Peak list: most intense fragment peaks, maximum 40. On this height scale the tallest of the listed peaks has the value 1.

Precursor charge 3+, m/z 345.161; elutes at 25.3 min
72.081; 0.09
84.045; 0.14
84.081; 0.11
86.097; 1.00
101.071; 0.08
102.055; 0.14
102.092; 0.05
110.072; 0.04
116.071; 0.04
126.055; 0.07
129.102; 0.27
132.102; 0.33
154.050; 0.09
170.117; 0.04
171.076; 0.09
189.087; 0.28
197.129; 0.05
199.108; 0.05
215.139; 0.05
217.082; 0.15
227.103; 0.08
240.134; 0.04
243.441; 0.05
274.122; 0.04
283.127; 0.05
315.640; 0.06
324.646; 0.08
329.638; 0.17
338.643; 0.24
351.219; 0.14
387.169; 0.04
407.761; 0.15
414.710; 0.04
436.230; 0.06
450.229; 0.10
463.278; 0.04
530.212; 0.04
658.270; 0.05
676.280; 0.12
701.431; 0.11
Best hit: HEHGSQPEL (confidence 90%)
Mods: none | Formula: C43H64N14O16 | Calculated mass: 1032.4625 Da | Share of listed intensity explained: 52% | Organism: Homo sapiens | Neutral mass: 1032.461 Da | Order not shown by the fragments: H1-Q6
Interpreted peaks: 86.097 = L/I immonium, 132.102 = y1, 338.643 = b6(2+), 329.638 = b6-H2O(2+), 84.045 = E-H2O immonium, 102.055 = E immonium, 676.280 = b6, 101.071 = Q immonium, 227.103 = int(PE), 658.270 = b6-H2O, 199.108 = int(PE-CO), 110.072 = H immonium, 387.169 = b7(2+), 530.212 = b5-H2O

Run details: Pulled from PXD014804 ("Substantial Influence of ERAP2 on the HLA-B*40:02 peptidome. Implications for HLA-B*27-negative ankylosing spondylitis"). The sample derives from Homo sapiens. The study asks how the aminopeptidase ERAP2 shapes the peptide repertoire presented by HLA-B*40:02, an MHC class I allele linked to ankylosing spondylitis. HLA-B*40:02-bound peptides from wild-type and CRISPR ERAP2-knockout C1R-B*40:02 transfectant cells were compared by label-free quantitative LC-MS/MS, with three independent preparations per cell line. The analysis was done without digesting the sample with a protease. Fragmentation by HCD; spectra measured on Q Exactive.